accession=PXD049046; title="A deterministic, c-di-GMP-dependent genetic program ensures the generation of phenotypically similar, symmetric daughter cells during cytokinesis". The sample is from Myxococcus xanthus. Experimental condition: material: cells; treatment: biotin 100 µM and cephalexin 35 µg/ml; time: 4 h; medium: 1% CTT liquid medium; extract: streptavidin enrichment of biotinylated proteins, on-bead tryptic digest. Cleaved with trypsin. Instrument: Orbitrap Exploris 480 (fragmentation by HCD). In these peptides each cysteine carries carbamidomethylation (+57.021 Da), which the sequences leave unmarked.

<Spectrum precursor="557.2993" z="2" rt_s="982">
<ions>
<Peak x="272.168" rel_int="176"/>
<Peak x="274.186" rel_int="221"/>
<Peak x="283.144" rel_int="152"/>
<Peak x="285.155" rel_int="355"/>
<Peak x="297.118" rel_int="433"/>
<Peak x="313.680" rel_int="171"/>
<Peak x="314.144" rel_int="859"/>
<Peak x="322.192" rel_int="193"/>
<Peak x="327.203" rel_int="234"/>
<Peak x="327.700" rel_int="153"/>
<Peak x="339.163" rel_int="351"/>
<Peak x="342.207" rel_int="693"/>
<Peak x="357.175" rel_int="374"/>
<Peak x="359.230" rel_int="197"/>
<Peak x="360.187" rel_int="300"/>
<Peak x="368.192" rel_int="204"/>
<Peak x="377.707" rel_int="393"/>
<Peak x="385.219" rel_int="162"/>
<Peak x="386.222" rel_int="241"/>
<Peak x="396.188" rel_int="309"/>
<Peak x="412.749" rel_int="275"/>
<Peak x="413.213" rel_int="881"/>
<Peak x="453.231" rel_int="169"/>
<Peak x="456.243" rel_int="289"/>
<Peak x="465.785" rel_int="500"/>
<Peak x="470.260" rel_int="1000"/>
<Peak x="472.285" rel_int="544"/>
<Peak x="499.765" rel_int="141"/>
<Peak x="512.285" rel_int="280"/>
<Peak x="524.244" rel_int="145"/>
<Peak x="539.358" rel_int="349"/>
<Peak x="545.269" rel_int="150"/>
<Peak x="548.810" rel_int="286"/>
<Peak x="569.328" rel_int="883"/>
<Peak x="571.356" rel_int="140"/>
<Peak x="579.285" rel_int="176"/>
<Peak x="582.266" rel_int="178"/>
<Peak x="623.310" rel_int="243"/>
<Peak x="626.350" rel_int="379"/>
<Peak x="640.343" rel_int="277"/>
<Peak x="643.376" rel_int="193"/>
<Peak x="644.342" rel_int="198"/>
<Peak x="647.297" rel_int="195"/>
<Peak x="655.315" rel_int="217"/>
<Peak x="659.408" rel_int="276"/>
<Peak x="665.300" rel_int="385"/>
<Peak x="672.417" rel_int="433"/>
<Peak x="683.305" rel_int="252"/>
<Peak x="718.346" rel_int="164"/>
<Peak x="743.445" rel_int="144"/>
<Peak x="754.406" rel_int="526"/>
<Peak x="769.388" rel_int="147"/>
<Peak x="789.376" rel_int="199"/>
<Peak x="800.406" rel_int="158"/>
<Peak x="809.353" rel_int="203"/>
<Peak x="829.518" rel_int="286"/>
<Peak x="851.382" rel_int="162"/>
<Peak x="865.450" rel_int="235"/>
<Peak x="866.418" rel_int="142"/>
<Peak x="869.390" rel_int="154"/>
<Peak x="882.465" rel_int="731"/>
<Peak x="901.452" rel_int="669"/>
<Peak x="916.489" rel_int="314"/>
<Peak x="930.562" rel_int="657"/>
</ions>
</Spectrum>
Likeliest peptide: IEVQVGQQVN
Certainty: high
Modified residues: none; Chemical formula: C47H80N14O17; Theoretical neutral mass: 1112.5826 Da; Precursor mass error: +1.3 ppm; Bonds covered: 6 of 9; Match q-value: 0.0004; Protein match: Acetyl-CoA carboxylase biotin carboxyl carrier protein subunit (BHS09_27985, Q1A7N3); Location: 15-24; Peptide ends: one end was not made by the enzyme; Order not shown by the fragments: I1-V3, V9-N10
Ions assigned: 470.260 = b4, 569.328 = b5, 413.213 = int QVGQ, 314.144 = int GQQ, 882.465 = b8, 342.207 = b3, 754.406 = b7, 626.350 = b6, 357.175 = int EVQ, 285.155 = int QVG, 339.163 = int EVQ-H2O, 360.187 = y3, 456.243 = int EVQV, 865.450 = b8-NH3, 327.203 = int VQV, 644.342 = y6, 453.231 = b4-NH3, 545.269 = y5